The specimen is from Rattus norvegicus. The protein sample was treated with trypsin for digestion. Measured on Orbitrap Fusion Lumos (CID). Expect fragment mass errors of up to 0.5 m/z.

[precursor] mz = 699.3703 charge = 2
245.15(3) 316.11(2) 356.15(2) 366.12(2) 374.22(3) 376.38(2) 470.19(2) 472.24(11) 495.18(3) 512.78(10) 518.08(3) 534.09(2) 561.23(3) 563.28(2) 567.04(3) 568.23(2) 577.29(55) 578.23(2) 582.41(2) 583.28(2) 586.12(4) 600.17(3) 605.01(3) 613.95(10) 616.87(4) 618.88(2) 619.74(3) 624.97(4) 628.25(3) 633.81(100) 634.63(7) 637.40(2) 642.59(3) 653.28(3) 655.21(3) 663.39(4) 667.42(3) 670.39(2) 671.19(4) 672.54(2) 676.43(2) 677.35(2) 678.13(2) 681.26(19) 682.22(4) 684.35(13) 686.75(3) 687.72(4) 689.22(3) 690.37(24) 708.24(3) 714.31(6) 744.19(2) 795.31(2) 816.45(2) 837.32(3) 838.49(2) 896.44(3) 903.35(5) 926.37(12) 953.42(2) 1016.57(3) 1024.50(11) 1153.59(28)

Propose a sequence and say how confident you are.
1. (tmt)-EIPDPDGAELL (prob. 99%)

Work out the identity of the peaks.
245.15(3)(y2) 316.11(2)(?) 356.15(2)(y3-H2O) 366.12(2)(?) 374.22(3)(y3) 376.38(2)(?) 470.19(2)(?) 472.24(11)(b2) 495.18(3)(?) 512.78(10)(?) 518.08(3)(?) 534.09(2)(?) 561.23(3)(?) 563.28(2)(?) 567.04(3)(?) 568.23(2)(?) 577.29(55)(?) 578.23(2)(?) 582.41(2)(?) 583.28(2)(?) 586.12(4)(?) 600.17(3)(?) 605.01(3)(?) 613.95(10)(?) 616.87(4)(?) 618.88(2)(?) 619.74(3)(?) 624.97(4)(?) 628.25(3)(?) 633.81(100)(?) 634.63(7)(?) 637.40(2)(?) 642.59(3)(?) 653.28(3)(?) 655.21(3)(?) 663.39(4)(?) 667.42(3)(?) 670.39(2)(?) 671.19(4)(?) 672.54(2)(?) 676.43(2)(?) 677.35(2)(?) 678.13(2)(?) 681.26(19)(?) 682.22(4)(?) 684.35(13)(b4) 686.75(3)(?) 687.72(4)(?) 689.22(3)(?) 690.37(24)(parent-H2O++) 708.24(3)(?) 714.31(6)(y7) 744.19(2)(?) 795.31(2)(?) 816.45(2)(?) 837.32(3)(?) 838.49(2)(?) 896.44(3)(b6) 903.35(5)(?) 926.37(12)(y9) 953.42(2)(b7) 1016.57(3)(?) 1024.50(11)(b8) 1153.59(28)(b9)